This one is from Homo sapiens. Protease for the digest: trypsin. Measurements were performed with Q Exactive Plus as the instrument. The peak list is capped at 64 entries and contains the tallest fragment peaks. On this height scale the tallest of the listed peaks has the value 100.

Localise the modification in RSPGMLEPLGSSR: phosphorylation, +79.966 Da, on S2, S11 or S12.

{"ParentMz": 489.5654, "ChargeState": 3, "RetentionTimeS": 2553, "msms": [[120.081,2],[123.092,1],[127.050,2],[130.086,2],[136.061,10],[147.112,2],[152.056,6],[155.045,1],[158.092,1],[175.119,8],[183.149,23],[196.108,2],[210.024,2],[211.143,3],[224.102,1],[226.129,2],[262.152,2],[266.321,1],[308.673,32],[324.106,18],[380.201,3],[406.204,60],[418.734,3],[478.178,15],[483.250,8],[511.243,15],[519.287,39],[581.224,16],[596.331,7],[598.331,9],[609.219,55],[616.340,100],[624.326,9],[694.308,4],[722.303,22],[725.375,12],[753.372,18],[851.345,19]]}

Result: site S2, RS[Phospho]PGMLEPLGSSR. Fits S2, not S11: y4+ at 406.204, b5+ at 609.219 and y6+ at 616.340. S2 fits y4+ at 406.204, b5+ at 609.219 and y6+ at 616.340; the alternative, S12, fails to.

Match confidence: confident
Marked peaks: y1+ = 175.119, y2+ = 262.152, y4+ = 406.204, y5+ = 519.287, y6+ = 616.340, y6++ = 308.673, b2+ = 324.106, b4+ = 478.178, b5+ = 609.219, b6+ = 722.303, b7+ = 851.345, y1-NH3+ = 158.092, y6-H2O+ = 598.331, b2-H3PO4+ = 226.129, b4-H3PO4+ = 380.201, b5-H3PO4+ = 511.243, b6-H3PO4+ = 624.326, b7-H3PO4+ = 753.372, a5+ = 581.224, a6+ = 694.308, internal PL-CO = 183.149, internal PL = 211.143